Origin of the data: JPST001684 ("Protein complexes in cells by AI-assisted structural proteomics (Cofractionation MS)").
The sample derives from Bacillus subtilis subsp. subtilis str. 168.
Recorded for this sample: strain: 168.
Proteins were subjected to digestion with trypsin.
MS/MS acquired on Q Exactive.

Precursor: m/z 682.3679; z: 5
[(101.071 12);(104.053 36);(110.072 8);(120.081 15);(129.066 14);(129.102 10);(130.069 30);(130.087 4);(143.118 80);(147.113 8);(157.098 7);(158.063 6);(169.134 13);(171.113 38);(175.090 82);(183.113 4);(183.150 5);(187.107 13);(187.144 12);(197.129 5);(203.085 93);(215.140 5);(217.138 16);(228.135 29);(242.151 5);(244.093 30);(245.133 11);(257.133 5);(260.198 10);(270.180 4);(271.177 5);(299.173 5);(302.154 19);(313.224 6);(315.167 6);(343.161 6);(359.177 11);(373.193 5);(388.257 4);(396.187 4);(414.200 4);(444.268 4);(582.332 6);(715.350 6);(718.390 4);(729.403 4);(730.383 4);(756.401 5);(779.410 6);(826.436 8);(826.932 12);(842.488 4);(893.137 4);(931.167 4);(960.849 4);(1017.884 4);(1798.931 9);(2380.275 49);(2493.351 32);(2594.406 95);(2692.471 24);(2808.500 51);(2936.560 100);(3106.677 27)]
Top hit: MAVGLGADVTIIDLNADRLRQLDDIFGHQIK
How sure: 99%
PTMs: none
Precursor mass error: +0.0 ppm
Share of listed intensity explained: 81%
Bonds covered: 16 of 30
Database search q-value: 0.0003
Protein: Alanine dehydrogenase (ald, Q08352)
Position in protein: 184-214
Order taken from the database: M1-A2, G6-A7, D13-D24, G27-H28
Explained peaks: y1 at 147.11; y2 at 260.20; y3 at 388.26; y5 at 582.33; y6 at 729.40; y7 at 842.49; y19^3 at 756.40; y20 at 2380.28; y21 at 2493.35; y22 at 2594.41; y24 at 2808.50; y26 at 2936.56; y28 at 3106.68; b2 at 203.09; b3 at 302.15; b4 at 359.18; b8 at 715.35; y1-18 at 129.10; y1-17 at 130.09; a2 at 175.09; int. GA at 129.07; int. AV-28 at 143.12; int. VG at 157.10; int. AV at 171.11; int. TI-28 at 187.14; int. TI-18 at 197.13; int. TI at 215.14; int. LN at 228.14; int. QL at 242.15; int. GAD at 244.09; int. VGL at 270.18; int. LNA at 299.17; int. DLN at 343.16; int. DLNA at 414.20; imm(Q) at 101.07; imm(M) at 104.05; imm(H) at 110.07; imm(F) at 120.08